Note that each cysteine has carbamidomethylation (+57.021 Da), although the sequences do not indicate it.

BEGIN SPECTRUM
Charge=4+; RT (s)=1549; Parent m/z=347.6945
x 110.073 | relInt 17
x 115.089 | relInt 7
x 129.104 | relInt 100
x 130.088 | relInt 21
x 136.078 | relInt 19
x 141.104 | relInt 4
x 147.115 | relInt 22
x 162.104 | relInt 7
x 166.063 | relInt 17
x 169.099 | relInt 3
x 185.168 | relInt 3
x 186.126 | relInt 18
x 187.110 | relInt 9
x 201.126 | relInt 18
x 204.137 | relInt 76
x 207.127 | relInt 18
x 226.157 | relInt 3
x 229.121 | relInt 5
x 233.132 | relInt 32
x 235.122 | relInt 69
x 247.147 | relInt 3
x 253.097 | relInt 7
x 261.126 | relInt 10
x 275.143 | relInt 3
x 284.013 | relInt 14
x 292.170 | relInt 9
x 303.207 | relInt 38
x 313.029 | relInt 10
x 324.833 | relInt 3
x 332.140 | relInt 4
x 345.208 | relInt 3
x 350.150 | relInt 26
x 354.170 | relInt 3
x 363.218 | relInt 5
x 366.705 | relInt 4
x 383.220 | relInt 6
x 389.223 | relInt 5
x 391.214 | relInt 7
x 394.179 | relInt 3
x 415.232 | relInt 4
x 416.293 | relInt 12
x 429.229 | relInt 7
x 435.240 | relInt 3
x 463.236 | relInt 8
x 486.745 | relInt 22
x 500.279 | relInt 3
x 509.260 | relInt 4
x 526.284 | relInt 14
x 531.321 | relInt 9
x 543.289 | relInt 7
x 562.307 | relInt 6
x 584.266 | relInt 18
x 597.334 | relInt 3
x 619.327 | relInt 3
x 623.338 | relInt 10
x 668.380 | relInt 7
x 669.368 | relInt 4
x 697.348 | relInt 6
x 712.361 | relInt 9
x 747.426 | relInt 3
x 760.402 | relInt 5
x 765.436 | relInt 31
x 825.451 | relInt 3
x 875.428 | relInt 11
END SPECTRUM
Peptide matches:
* PYKPHPHDLVGK, near certain
PTMs: none
Molecular formula: C65H98N18O16
Theoretical neutral mass: 1386.7408 Da
Matched intensity: 83%
Bonds covered: 9 of 11
Protein: Proto-oncogene c-Rel (REL, Q04864)
Organism: Homo sapiens
Order taken from the database: P1-Y2, P4-H5
Labelled peaks:
- y1 +K, 147.115
- y2 +G, 204.137
- y3 +V, 303.207
- y4 +L, 416.293
- y5 +D, 531.321
- y6 +H, 668.380
- y7 +P, 765.436
- y7 2+, 383.220
- y9 2+ +PH, 500.279
- b2 +PY, 261.126
- b3 +K, 389.223
- b5 +PH, 623.338
- b7 2+ +PH, 429.229
- b8 2+ +D, 486.745
- b8 3+, 324.833
- b9 2+ +L, 543.289
- y1-H2O, 129.104
- y1-NH3, 130.088
- y2-H2O, 186.126
- y2-NH3, 187.110
- y7-H2O, 747.426
- a2, 233.132
- DL-CO internal, 201.126
- PH-CO internal, 207.127
- KP internal, 226.157
- DL internal, 229.121
- PH internal, 235.122
- HD internal, 253.097
- YK internal, 292.170
- PHD internal, 350.150
- KPH internal, 363.218
- PHDL internal, 463.236
- YKPH internal, 526.284
- PHDLV internal, 562.307
- PHPHD internal, 584.266
- PHDLVG internal, 619.327
- PHPHDL internal, 697.348
- H immonium, 110.073
- Y immonium, 136.078

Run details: The sample originates from Homo sapiens. The technique used to fragment the peptides was HCD.